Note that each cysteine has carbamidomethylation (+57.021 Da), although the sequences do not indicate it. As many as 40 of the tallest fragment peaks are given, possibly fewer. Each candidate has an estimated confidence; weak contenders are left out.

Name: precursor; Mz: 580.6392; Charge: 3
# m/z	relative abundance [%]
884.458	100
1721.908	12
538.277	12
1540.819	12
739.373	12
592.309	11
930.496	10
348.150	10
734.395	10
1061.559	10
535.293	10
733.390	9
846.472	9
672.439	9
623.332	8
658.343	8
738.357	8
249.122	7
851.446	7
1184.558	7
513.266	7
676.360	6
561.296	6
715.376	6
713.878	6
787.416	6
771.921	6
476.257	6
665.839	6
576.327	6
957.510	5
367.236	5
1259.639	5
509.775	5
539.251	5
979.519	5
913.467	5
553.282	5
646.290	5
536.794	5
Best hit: QAPLAEFVPAHVAFDK (confidence 0.90)
Precursor mass error: -4.9 ppm
Protein: EF-hand domain-containing protein 1 (Efhc1, Q9D9T8)
Species: Mus musculus
Neutral mass: 1738.896 Da
Assignments:
  884.458 y(8)
  1540.819 y(14)
  739.373 b(7)-18
  592.309 b(6)-18
  623.332 int. PAHVAF
  561.296 y(5)-18
  713.878 y(13)-17(2+)
  787.416 y(7)
  476.257 int. PAHVA
  665.839 y(12)(2+)
  1259.639 y(11)

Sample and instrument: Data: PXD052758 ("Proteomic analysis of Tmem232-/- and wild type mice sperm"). This sample is of Mus musculus origin. Sample details: material: sperm from caudal epididymis; time: 8 weeks old; multiplexed genotypes: Tmem232 knockout and wild type. Protein digestion was performed with trypsin. The experiment used timsTOF Pro as its mass spectrometer. These are deconvoluted peaks, so an ion of higher charge, the precursor included, can appear at its 1+ m/z.